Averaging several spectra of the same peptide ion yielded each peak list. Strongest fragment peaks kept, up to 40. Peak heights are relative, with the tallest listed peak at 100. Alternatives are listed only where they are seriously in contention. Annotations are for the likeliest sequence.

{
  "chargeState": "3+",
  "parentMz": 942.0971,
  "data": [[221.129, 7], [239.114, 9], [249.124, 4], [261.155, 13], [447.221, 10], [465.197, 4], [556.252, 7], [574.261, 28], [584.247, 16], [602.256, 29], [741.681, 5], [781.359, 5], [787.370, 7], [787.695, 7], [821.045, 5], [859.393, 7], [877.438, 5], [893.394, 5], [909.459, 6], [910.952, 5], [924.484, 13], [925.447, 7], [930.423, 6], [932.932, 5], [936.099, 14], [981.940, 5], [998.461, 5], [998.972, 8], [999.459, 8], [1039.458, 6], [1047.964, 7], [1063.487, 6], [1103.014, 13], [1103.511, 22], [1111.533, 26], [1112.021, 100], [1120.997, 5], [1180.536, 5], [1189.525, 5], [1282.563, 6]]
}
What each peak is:
m/z 261.16: y(2)
m/z 447.22: y(4)
m/z 998.97: y(18)^2+
m/z 1063.49: y(19)^2+
m/z 1112.02: y(20)^2+
m/z 1180.54: y(21)^2+
m/z 821.05: y(22)^3+
m/z 859.39: y(23)^3+
m/z 249.12: b(2)
m/z 465.20: b(4)
m/z 602.26: b(5)
m/z 998.46: b(9)
m/z 1121.00: b(20)^2+
m/z 1189.53: b(21)^2+
m/z 1282.56: b(23)^2+
m/z 1103.01: y(20)-18^2+
m/z 1103.51: y(20)-17^2+
m/z 584.25: b(5)-18
m/z 1047.96: b(19)-18^2+
m/z 221.13: a(2)
m/z 574.26: a(5)
m/z 936.10: precursor-18^3+
m/z 239.11: int(TH)
m/z 999.46: y(18)^2+ iso1
Proposed peptide: TFDTHPEGLN[+0.9840]QAEVESAREQHGENK, 0.90
Chemical formula: C117H178N36O46
Order not shown by the fragments: T1-F2, G8-L9, N10-Q20, G22-E23, N24-K25

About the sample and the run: Sample source (organism): Escherichia coli. Fragment ions were generated by HCD.